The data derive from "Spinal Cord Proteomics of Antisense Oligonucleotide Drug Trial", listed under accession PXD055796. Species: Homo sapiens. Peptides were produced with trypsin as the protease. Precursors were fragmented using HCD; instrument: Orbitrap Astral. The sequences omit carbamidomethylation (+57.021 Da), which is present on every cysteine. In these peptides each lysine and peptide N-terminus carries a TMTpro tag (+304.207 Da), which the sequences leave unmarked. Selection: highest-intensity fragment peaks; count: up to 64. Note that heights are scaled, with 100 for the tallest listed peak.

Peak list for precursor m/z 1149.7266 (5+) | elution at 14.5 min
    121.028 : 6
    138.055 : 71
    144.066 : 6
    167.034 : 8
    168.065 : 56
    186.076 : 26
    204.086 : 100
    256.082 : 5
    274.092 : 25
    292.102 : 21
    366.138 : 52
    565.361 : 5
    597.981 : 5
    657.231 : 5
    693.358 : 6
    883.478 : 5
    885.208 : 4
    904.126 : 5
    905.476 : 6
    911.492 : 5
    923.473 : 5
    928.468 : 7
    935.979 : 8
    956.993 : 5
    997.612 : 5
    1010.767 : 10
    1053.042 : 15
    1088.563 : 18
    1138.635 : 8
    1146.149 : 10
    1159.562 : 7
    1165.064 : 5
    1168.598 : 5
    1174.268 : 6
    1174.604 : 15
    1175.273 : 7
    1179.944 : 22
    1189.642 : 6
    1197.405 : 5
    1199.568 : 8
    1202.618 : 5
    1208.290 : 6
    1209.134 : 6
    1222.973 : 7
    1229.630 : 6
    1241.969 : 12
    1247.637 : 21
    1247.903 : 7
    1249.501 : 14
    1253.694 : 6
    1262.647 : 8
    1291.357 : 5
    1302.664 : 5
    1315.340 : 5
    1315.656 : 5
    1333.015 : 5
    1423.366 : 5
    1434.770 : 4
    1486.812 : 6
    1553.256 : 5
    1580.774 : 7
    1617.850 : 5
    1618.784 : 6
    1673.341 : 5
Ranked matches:
- ICDLLVANNHFAHFFAPQN(HexNAc4Hex5NeuAc2)LTNMNK with an M+2 precursor 90%
Formula: C231[13C]14H383N45[15N]4O103S2; Theoretical neutral mass: 5741.6031 Da; Explained intensity: 61%; Bond coverage: 6 of 24; Protein match: Inter-alpha-trypsin inhibitor heavy chain H1 (ITIH1, P19827)
Ion assignments: 204.086 ox HexNAc, 138.055 ox HexNAc fragment, 168.065 ox HexNAc-2H2O, 366.138 ox HexHexNAc, 186.076 ox HexNAc-H2O, 274.092 ox NeuAc-H2O, 1179.944 Y0 3+, 292.102 ox NeuAc, 1247.637 Y1 3+, 935.979 Y1 4+, 1138.635 y7, 1159.562 y17-NH3 2+, 905.476 b13 2+, 144.066 ox HexNAc fragment, 693.358 b3, 1423.366 Y4 3+, 911.492 y5, 1315.340 Y2 3+, 565.361 y2, 657.231 ox HexHexNAcNeuAc, 1434.770 y10, 885.208 Y0 4+